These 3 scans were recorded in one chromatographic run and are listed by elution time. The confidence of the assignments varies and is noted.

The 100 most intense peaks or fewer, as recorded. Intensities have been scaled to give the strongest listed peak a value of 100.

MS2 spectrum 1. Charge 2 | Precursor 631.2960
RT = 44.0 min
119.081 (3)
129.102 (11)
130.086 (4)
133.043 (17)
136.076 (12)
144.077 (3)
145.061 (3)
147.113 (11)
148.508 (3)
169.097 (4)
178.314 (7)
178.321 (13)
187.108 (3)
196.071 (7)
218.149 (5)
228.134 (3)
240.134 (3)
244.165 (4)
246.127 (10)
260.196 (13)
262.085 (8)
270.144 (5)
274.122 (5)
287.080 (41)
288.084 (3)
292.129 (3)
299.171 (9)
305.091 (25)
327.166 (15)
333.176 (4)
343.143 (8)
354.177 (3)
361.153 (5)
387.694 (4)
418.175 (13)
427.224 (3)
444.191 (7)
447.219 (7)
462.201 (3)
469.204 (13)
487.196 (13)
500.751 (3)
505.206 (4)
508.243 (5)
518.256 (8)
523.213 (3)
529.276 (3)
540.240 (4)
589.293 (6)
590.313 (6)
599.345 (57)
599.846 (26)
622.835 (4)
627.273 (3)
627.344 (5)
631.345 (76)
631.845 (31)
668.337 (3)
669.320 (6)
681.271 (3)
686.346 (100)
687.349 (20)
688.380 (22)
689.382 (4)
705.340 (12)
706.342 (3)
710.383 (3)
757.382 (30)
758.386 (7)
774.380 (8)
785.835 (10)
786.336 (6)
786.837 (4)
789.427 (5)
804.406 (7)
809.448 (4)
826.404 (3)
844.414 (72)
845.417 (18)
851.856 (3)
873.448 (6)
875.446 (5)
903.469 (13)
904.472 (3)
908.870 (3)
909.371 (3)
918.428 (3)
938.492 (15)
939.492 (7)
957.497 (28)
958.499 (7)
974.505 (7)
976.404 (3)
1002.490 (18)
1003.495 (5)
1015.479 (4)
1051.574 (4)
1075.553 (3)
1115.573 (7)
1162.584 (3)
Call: [+43.0058]-TC[+57.0215]LSAPAANDAK (strong, 90%)
Modifications: carbamylation on the N-terminus and carbamidomethylation on C2; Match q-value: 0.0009; Residues whose order the peaks leave open: none
Fragment annotation: 129.102 is y1-18; 130.086 is y1-17; 133.043 is imm. C(cam); 145.061 is b1; 147.113 is y1; 169.097 is int AP; 218.149 is y2; 240.134 is int APA; 246.127 is int C[+57.0215]L-28; 274.122 is int C[+57.0215]L; 287.080 is b2-18; 288.084 is b2-18+i; 305.091 is b2; 327.166 is int SAPA; 333.176 is y3; 343.143 is int C[+57.0215]LS-18; 354.177 is int PAAN; 361.153 is int C[+57.0215]LS; 418.175 is b3; 447.219 is y4; 469.204 is int PAAND; 487.196 is b4-18; 505.206 is b4; 518.256 is y5; 540.240 is int PAANDA; 589.293 is y6; 668.337 is y7-18; 669.320 is y7-17; 686.346 is y7; 687.349 is y7+i; 757.382 is y8; 758.386 is y8+i; 826.404 is y9-18; 844.414 is y9; 845.417 is y9+i; 957.497 is y10; 958.499 is y10+i

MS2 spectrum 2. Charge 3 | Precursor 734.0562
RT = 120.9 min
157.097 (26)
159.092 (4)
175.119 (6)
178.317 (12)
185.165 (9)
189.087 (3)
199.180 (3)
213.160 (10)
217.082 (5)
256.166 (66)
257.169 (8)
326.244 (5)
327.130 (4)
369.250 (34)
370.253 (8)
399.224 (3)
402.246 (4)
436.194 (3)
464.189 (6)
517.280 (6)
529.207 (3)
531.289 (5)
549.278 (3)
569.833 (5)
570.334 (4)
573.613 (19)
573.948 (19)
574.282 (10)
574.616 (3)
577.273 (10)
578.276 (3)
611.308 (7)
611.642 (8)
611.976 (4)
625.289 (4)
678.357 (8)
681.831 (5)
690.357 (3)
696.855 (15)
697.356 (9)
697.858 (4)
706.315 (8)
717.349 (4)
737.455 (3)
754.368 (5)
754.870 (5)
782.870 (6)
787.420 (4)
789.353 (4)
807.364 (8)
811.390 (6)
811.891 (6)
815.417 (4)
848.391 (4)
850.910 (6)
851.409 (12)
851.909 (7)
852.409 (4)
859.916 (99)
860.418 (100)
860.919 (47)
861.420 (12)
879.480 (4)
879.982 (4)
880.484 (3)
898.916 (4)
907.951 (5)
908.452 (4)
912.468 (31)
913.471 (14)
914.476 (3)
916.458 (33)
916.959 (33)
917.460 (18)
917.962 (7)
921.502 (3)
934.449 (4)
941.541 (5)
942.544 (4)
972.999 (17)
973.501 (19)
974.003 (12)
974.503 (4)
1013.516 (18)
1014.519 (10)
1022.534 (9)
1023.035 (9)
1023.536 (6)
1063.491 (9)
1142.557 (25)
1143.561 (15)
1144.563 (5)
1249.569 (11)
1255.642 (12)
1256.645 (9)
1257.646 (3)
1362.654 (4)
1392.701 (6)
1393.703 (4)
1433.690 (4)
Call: [+43.0058]-IVILPNDHLETPHFEVQR (strong, 90%)
Modifications: carbamylation on the N-terminus; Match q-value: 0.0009; Residues whose order the peaks leave open: V16-Q17
Fragment annotation: 157.097 is b1; 175.119 is y1; 185.165 is int VI-28; 213.160 is int VI; 256.166 is b2; 257.169 is b2+i; 326.244 is int VIL; 327.130 is int PND; 369.250 is b3; 370.253 is b3+i; 402.246 is y3; 464.189 is int PNDH; 531.289 is y4; 577.273 is int PNDHL; 578.276 is int PNDHL+i; 611.308 is y15(3+); 611.642 is y15(3+)+i; 611.976 is y15(3+)+2i; 678.357 is y5; 696.855 is y11(2+); 697.356 is y11(2+)+i; 697.858 is y11(2+)+2i; 706.315 is int PNDHLE; 754.368 is y12(2+); 754.870 is y12(2+)+i; 811.390 is y13(2+); 811.891 is y13(2+)+i; 815.417 is y6; 850.910 is y14-18(2+); 851.409 is y14-17(2+); 851.909 is y14-17(2+)+i; 852.409 is y14-17(2+)+2i; 859.916 is y14(2+); 860.418 is y14(2+)+i; 860.919 is y14(2+)+2i; 861.420 is y14(2+)+3i; 907.951 is y15-17(2+); 908.452 is y15-17(2+)+i; 912.468 is y7; 913.471 is y7+i; 914.476 is y7+2i; 916.458 is y15(2+); 916.959 is y15(2+)+i; 917.460 is y15(2+)+2i; 917.962 is y15(2+)+3i; 972.999 is y16(2+); 973.501 is y16(2+)+i; 974.003 is y16(2+)+2i; 974.503 is y16(2+)+3i; 1013.516 is y8; 1014.519 is y8+i; 1022.534 is y17(2+); 1023.035 is y17(2+)+i; 1023.536 is y17(2+)+2i; 1142.557 is y9; 1143.561 is y9+i; 1144.563 is y9+2i; 1255.642 is y10; 1256.645 is y10+i; 1257.646 is y10+2i; 1392.701 is y11; 1393.703 is y11+i

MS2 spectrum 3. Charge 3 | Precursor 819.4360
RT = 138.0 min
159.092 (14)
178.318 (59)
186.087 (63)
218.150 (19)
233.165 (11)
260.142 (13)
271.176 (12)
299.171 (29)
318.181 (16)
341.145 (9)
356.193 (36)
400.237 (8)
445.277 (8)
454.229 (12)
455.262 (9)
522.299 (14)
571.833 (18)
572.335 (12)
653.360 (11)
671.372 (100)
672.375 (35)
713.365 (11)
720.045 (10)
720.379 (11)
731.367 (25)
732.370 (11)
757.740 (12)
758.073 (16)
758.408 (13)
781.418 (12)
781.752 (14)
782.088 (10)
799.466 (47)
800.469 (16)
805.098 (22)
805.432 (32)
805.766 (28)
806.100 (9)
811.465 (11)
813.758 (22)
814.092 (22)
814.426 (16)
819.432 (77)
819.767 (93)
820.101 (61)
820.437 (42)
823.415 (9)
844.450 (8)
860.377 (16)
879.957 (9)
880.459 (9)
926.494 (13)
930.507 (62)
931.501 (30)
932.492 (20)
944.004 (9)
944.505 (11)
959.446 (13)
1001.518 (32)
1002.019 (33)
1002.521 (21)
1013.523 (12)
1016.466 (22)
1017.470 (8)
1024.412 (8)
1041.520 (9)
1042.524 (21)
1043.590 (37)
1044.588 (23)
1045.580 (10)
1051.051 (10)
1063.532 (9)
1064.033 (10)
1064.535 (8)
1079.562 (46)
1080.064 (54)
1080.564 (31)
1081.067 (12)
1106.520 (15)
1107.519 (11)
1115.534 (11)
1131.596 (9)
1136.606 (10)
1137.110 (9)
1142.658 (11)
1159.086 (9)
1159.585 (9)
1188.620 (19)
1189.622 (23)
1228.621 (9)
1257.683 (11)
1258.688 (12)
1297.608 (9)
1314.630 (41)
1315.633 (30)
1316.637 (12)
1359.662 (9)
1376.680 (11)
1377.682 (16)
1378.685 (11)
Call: [+43.0058]-AALGVDKIDSWDVLMKPENIAK (moderate, 75%)
Fragment annotation: 159.092 is imm. W; 186.087 is b2; 218.150 is y2; 260.142 is int MK; 271.176 is a3; 299.171 is b3; 341.145 is int PEN; 356.193 is b4; 400.237 is y7(2+); 445.277 is y4; 454.229 is int PENI; 455.262 is b5; 522.299 is y9(2+); 571.833 is y10(2+); 572.335 is y10(2+)+i; 653.360 is y6-18; 671.372 is y6; 672.375 is y6+i; 720.045 is y19(3+); 720.379 is y19(3+)+i; 757.740 is y20(3+); 758.073 is y20(3+)+i; 758.408 is y20(3+)+2i; 781.418 is y21(3+); 781.752 is y21(3+)+i; 782.088 is y21(3+)+2i; 799.466 is y7; 800.469 is y7+i; 811.465 is b8; 813.758 is precursor-17(3+); 814.092 is precursor-17(3+)+i; 814.426 is precursor-17(3+)+2i; 819.432 is precursor(3+); 819.767 is precursor(3+)+i; 820.101 is precursor(3+)+2i; 820.437 is precursor(3+)+3i; 823.415 is y14(2+); 879.957 is y15(2+); 880.459 is y15(2+)+i; 926.494 is b9; 930.507 is y8; 944.004 is y16(2+); 944.505 is y16(2+)+i; 1001.518 is y17(2+); 1002.019 is y17(2+)+i; 1002.521 is y17(2+)+2i; 1013.523 is b10; 1043.590 is y9; 1044.588 is y9+i; 1051.051 is y18(2+); 1063.532 is b19(2+); 1064.033 is b19(2+)+i; 1064.535 is b19(2+)+2i; 1079.562 is y19(2+); 1080.064 is y19(2+)+i; 1080.564 is y19(2+)+2i; 1081.067 is y19(2+)+3i; 1142.658 is y10; 1257.683 is y11; 1258.688 is y11+i; 1297.608 is b12-17; 1314.630 is b12; 1315.633 is b12+i; 1316.637 is b12+2i

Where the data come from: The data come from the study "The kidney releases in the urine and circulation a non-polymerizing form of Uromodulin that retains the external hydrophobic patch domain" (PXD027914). Experimental condition: organism: Homo sapiens; method: Orbitrap Fusion Lumos, trypsin digest, EThcD. Proteolytic enzyme: trypsin. The peptide ions were fragmented by HCD.